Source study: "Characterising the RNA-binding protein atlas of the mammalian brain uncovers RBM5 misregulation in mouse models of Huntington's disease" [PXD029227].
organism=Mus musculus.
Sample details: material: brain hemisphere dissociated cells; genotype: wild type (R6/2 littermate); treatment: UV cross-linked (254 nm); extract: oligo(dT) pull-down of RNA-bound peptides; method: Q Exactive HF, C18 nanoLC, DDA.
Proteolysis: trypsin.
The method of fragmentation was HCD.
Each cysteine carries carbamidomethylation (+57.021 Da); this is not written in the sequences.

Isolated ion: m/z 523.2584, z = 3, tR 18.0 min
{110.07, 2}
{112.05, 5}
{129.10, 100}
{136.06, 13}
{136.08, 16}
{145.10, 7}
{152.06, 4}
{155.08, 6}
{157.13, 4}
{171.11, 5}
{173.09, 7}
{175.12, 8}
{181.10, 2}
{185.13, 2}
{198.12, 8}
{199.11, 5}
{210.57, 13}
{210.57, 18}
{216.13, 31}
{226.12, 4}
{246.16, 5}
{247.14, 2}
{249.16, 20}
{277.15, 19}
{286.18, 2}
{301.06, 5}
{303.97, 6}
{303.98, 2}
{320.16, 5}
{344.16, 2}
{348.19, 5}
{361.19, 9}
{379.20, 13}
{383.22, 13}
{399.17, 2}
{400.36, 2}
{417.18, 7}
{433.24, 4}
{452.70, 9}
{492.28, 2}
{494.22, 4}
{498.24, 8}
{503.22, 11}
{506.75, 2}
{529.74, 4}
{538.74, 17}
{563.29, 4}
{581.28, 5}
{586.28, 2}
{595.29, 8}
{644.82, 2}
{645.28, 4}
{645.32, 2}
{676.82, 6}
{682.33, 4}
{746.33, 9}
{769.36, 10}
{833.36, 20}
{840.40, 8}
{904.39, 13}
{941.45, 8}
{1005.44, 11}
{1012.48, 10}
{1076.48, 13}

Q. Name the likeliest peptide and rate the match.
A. SKYLATASTM[Oxidation]DHAR - 0.99

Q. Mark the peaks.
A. 110.07 = imm. H, 136.08 = imm. Y, 145.10 = AT-CO internal, 155.08 = AT-H2O internal, 157.13 = LA-CO internal, 173.09 = AT internal, 175.12 = y1, 181.10 = b3-H2O^2+, 185.13 = LA internal, 198.12 = b2-H2O, 199.11 = b2-NH3, 216.13 = b2, 246.16 = y2, 249.16 = YL-CO internal, 277.15 = YL internal, 286.18 = LAT internal, 348.19 = YLA internal, 361.19 = b3-H2O, 379.20 = b3, 383.22 = y3, 417.18 = y7^2+, 452.70 = y8^2+, 492.28 = b4, 494.22 = y9-H2O^2+, 498.24 = y4, 503.22 = y9^2+, 506.75 = y10-CH4SO^2+, 529.74 = y10-H2O^2+, 538.74 = y10^2+, 563.29 = y11-CH4SO^2+, 581.28 = y5-CH4SO, 586.28 = y11-H2O^2+, 595.29 = y11^2+, 644.82 = y12-CH4SO^2+, 645.28 = y5, 645.32 = y12-CH4SO^2+ iso1, 676.82 = y12^2+, 682.33 = y6-CH4SO, 746.33 = y6, 769.36 = y7-CH4SO, 833.36 = y7, 840.40 = y8-CH4SO, 904.39 = y8, 941.45 = y9-CH4SO, 1005.44 = y9, 1012.48 = y10-CH4SO, 1076.48 = y10